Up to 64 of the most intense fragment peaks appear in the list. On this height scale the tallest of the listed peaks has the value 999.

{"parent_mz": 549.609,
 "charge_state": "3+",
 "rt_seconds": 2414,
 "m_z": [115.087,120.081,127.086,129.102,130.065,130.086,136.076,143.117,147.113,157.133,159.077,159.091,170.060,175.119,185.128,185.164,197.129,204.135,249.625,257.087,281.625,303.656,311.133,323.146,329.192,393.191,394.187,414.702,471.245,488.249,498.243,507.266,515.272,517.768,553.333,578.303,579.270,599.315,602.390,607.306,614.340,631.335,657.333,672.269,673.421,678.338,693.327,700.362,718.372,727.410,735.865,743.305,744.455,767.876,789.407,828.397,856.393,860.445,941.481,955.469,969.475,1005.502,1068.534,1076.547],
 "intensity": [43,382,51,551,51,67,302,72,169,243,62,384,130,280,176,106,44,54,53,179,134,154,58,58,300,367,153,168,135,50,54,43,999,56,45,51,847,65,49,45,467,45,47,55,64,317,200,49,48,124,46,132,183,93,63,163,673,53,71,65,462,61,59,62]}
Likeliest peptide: LAGQHADYLVWAM[Oxidation]R
Confidence in the match: 99%
Elemental formula: C74H111N21O20S; Cleavages seen: 9 of 13; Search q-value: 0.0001; Observed mass: 1645.805 Da; Order taken from the database: L1-A2, G3-H5, A12-M13
What each peak is:
mz,ion
175.119,y1
393.191,y3
579.270,y4
678.338,y5
185.128,b2
507.266,b5
578.303,b6
693.327,b7
856.393,b8
969.475,b9
329.192,y3-CH4SO
515.272,y4-CH4SO
281.625,y4-NH3 2+
614.340,y5-CH4SO
1076.547,y9-CH4SO
157.133,a2
828.397,a8
941.481,a9
323.146,internal GQH
136.076,Imm-Y
159.091,Imm-W

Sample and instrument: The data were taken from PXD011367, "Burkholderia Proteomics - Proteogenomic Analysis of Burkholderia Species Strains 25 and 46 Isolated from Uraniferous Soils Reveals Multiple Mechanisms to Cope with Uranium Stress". The material is from Burkholderia sp. H5.7(2011). For digestion, trypsin was used. Mass spectrometer: Q Exactive.